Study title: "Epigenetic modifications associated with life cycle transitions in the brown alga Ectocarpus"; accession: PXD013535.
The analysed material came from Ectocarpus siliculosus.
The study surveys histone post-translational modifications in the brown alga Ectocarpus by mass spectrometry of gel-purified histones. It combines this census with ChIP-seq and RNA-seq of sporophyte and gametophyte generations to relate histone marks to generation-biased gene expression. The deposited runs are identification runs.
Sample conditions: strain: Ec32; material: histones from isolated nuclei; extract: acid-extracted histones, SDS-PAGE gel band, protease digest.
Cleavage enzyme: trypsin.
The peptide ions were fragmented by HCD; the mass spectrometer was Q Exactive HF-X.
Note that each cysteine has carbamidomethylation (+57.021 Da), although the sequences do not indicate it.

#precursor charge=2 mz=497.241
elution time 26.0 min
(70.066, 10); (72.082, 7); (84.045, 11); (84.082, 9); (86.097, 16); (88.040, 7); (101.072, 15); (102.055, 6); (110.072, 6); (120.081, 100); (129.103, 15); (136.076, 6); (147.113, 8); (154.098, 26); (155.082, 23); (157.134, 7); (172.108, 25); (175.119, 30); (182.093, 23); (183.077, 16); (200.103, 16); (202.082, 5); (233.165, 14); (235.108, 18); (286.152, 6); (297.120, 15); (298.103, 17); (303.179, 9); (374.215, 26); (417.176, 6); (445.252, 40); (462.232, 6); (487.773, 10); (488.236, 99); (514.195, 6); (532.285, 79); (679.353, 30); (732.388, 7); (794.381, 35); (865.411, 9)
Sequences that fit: {"QADFSAAQR": "99%"}
Matched intensity: 77%
Bonds covered: 8 of 8
Residues whose order the peaks leave open: none
Matched peaks:
84.045,imm(Q-NH3)
88.040,imm(D)
101.072,a1
120.081,imm(F)
172.108,a2
175.119,y1
182.093,b2-H2O
183.077,b2-NH3
200.103,b2
235.108,internal-FS
286.152,y2-NH3
297.120,b3-H2O
298.103,b3-NH3
303.179,y2
374.215,y3
445.252,y4
488.236,prec-H2O^2+
532.285,y5
679.353,y6
794.381,y7
865.411,y8